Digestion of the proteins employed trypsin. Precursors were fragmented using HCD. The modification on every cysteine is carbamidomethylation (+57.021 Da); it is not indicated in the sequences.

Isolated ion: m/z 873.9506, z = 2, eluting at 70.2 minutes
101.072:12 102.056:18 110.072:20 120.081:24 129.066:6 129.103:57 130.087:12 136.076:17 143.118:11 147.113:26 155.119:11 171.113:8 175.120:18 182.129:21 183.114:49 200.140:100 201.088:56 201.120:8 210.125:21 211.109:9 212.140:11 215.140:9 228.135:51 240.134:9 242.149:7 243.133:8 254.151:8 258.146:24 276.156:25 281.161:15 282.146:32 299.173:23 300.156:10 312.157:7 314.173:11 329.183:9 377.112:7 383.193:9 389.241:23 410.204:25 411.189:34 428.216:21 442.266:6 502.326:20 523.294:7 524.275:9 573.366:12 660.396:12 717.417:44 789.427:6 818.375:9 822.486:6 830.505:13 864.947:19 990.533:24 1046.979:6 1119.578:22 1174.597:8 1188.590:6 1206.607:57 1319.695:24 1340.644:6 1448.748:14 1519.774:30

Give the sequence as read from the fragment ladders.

Precursor m/z 873.9506, charge 2+, neutral mass 1745.887 Da.

The y ions, taken from the C-terminus, build up from water plus a proton (19.018):
y1 147.113: +128.095 = K
y2 276.156: +129.043 = maybe E
y3 389.241: +113.085 = L/I
y4 502.326: +113.085 = L/I
y5 573.366: +71.040 = A
y6 660.396: +87.030 = S
y7 717.417: +57.021 = G
y8 830.505: +113.088 = L/I
y9 990.533: +160.028 = C(+57.02)
y10 1119.578: +129.045 = E
y11 1206.607: +87.029 = S
y12 1319.695: +113.088 = L/I
y13 1448.748: +129.053 = E
y14 1519.774: +71.026 = A
How far from the last y ion to MH+? 227.12 = perhaps A + R, or L/I + N, or Q + V (order unknown)

b series (read from the N-terminus; start 1.007, a proton):
b2 228.135: +227.128 = perhaps A + R, or L/I + N, or Q + V (order unknown)
b3 299.173: +71.038 = A
b4 428.216: +129.043 = E

Combined: {227.128}AELSECLGSALL{129.043}K. These steps give only the mass of each gap. Mass does not tell L from I, so L stands for either.

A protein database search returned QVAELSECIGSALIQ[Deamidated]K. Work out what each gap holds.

Gap 227.128 -> QV (227.127)
Gap 129.043 -> Q[Deamidated] (129.043)
Whole peptide: calculated 1745.887 Da, measured 1745.887.

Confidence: firm, 99%
Explained peaks: a1 = 101.07, Imm-E = 102.06, y1-H2O = 129.10, y1-NH3 = 130.09, int(VA-CO) = 143.12, y1 = 147.11, int(VA) = 171.11, a2 = 200.14, int(AE) = 201.09, b2-H2O = 210.13, b2-NH3 = 211.11, int(EL-CO) = 215.14, b2 = 228.14, int(EL) = 243.13, y2-H2O = 258.15, y2 = 276.16, b3-H2O = 281.16, b3-NH3 = 282.15, b3 = 299.17, int(VAE) = 300.16, int(AEL) = 314.17, int(IGSA) = 329.18, int(SEC) = 377.11, y3 = 389.24, b4-H2O = 410.20, b4-NH3 = 411.19, b4 = 428.22, y4 = 502.33, b5-H2O = 523.29, b5-NH3 = 524.28, y5 = 573.37, y6 = 660.40, y7 = 717.42, y8 = 830.51, parent-H2O++ = 864.95, y9 = 990.53, y10 = 1119.58, y11-H2O = 1188.59, y11 = 1206.61, y12 = 1319.70, y13 = 1448.75, y14 = 1519.77